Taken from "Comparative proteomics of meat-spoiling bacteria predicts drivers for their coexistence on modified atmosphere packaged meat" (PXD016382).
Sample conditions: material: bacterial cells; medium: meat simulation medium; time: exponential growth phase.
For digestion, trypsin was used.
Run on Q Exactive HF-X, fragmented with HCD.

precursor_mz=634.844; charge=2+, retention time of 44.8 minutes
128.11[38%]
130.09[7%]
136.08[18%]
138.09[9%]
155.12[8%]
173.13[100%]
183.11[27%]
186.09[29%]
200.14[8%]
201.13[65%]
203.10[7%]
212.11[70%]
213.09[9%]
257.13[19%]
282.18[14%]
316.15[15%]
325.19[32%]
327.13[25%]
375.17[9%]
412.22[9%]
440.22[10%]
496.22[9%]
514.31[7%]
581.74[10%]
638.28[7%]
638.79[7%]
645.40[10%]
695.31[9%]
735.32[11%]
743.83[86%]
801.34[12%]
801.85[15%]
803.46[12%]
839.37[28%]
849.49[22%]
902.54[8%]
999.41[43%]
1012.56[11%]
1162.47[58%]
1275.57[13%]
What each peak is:
- y7, 645.40
- y9 +GF, 849.49
- y10 +Y, 1012.56
- b2 +AN, 186.09
- b3 +A, 257.13
- y1-NH3, 130.09
- b8-NH3, 735.32
- immonium Y, 136.08
Candidate sequences:
#1 ANAYGFGAVATVK (confidence 0.90)
Elemental formula: C58H89N15O17 | Intensity explained: 14% | Bonds covered: 4 of 12 | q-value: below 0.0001 | Organism: Leuconostoc gelidum | Measured neutral mass: 1267.673 Da